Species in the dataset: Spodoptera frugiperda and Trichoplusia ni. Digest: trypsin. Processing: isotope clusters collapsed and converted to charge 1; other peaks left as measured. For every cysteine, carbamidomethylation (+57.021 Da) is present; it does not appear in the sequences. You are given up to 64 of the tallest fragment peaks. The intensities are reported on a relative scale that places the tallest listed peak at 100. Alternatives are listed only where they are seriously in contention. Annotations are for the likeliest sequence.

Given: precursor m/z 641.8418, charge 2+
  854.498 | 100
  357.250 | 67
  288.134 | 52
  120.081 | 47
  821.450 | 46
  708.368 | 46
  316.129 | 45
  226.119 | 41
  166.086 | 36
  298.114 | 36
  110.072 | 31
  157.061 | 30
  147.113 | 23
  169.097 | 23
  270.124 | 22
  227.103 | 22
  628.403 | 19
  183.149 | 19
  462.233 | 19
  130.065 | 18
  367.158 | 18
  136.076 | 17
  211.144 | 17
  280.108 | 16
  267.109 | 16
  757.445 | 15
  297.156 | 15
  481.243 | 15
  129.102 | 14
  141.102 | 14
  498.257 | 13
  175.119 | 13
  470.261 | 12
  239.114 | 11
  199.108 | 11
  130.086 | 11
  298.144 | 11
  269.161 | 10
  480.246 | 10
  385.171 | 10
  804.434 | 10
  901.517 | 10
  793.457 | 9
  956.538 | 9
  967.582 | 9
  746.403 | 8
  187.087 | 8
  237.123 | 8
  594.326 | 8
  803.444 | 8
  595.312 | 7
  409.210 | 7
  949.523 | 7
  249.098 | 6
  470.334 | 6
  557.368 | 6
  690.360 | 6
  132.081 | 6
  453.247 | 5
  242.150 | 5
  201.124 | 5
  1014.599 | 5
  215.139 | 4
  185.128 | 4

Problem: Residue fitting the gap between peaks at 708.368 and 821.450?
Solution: Measured gap 113.082 versus residue mass 113.084: a match to leucine or isoleucine (L/I).

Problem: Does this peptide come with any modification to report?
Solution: No modification to report.

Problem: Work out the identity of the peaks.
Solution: y1+ +F (166.086), y2+ +A (237.123), y5+ +PAG (462.233), b2+ +HT (239.114), b4+ +EI (481.243), b5+ +L (594.326), b6+ +N (708.368), b7+ +L (821.450), b6-H2O+ (690.360), b7-H2O+ (803.444), b7-NH3+ (804.434), a4+ (453.247), a7+ (793.457), internal PAG (226.119), internal PAGA (297.156), internal EILN (470.261), H immonium (110.072), F immonium (120.081)

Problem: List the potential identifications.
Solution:
1. HTEILNLPAGAF [high]

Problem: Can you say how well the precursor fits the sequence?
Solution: The mass error is -2.1 ppm, as the calculated m/z is 641.8431.

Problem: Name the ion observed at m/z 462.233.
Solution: mz=462.233; ion=y5+; description=the last 5 residues (PAGAF), charge 1+

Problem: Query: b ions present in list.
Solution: b2, b4, b5, b6 and b7.